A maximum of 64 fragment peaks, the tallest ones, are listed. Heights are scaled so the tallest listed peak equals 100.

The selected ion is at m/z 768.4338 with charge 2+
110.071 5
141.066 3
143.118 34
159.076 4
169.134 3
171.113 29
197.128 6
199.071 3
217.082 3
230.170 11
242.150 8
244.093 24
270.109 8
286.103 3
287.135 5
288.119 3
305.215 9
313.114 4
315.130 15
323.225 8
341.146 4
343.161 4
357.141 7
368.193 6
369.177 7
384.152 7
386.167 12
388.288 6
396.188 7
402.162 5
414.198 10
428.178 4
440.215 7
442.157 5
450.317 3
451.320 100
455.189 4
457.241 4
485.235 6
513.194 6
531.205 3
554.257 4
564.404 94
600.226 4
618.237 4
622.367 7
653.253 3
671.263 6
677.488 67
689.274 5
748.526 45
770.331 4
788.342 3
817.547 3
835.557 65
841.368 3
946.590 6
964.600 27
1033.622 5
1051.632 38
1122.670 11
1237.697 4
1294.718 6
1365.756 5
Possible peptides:
  AVAGDASESALLK(+304.21) (99%)
Elemental formula: C60[13C]7H115N15[15N]2O23
Monoisotopic mass: 1534.8527 Da
Mass error: +0.2 ppm
Share of listed intensity explained: 81%
Order taken from the database: A1-V2
Fragment assignments:
m/z 451.32: y1
m/z 564.40: y2
m/z 677.49: y3
m/z 748.53: y4
m/z 835.56: y5
m/z 964.60: y6
m/z 1051.63: y7
m/z 1122.67: y8
m/z 1237.70: y9
m/z 1294.72: y10
m/z 1365.76: y11
m/z 171.11: b2
m/z 242.15: b3
m/z 414.20: b5
m/z 485.24: b6
m/z 788.34: b9
m/z 817.55: y5-H2O
m/z 946.59: y6-H2O
m/z 1033.62: y7-H2O
m/z 396.19: b5-H2O
m/z 554.26: b7-H2O
m/z 770.33: b9-H2O
m/z 841.37: b10-H2O
m/z 143.12: a2
m/z 457.24: a6
m/z 141.07: internal AS-H2O
m/z 159.08: internal AS
m/z 199.07: internal SE-H2O
m/z 217.08: internal SE
m/z 244.09: internal AGD
m/z 270.11: internal ASE-H2O
m/z 288.12: internal ASE
m/z 315.13: internal AGDA
m/z 343.16: internal VAGD
m/z 305.22: intact tag

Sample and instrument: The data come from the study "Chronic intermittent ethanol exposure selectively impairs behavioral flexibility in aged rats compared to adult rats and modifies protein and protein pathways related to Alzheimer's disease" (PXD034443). Sampled organism(s): Rattus norvegicus. The sample: material: hippocampus; time: young adult (8 weeks old at start); tmt mix: ethanol gavage and water gavage rats; fraction: 14. The peptides come from proteins digested with trypsin. Spectrometer: Q Exactive HF.